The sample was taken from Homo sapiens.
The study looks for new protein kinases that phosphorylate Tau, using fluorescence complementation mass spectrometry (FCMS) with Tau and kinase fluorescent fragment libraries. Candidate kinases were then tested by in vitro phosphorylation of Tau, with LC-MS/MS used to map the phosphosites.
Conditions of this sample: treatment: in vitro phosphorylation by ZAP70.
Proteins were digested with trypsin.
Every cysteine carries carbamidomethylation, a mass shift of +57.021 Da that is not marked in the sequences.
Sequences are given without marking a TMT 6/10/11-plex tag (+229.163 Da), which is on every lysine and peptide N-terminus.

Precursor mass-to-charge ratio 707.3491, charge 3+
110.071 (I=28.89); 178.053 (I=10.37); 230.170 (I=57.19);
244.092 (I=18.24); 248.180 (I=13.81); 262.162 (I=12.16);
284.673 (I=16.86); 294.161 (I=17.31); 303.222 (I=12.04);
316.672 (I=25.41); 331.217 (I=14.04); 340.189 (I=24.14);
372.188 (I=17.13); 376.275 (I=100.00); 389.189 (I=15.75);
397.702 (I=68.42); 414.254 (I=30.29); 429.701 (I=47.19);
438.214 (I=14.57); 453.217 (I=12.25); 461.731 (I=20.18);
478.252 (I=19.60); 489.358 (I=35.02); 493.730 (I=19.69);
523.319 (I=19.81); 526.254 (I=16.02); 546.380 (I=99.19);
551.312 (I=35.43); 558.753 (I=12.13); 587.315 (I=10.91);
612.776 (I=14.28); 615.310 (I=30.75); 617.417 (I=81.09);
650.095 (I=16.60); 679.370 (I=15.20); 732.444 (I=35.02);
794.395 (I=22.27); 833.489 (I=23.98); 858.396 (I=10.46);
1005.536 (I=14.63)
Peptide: TM(ox)HQDQEGDTDAGLK
Probability: 99%
Modified residues: oxidation on M2
Chemical formula: C81[13C]8H144N22[15N]2O33S
Precursor mass error: -0.1 ppm
Intensity explained: 70%
Cleavages seen: 13 of 14
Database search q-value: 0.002
Protein match: Microtubule-associated protein tau (MAPT, P10636)
Species: Homo sapiens
Precursor neutral mass: 2119.025 Da
Ions assigned:
110.071,imm(H)
230.170,tag ion
244.092,internal-QD
303.222,a1
331.217,b1
372.188,b4++
376.275,y1
414.254,b2-CH4SO
429.701,b5++
478.252,b2
489.358,y2
493.730,b6++
546.380,y3
551.312,b3-CH4SO
587.315,a3
615.310,b3
617.417,y4
679.370,b4-CH4SO
732.444,y5
794.395,b5-CH4SO
833.489,y6
858.396,b5
1005.536,y8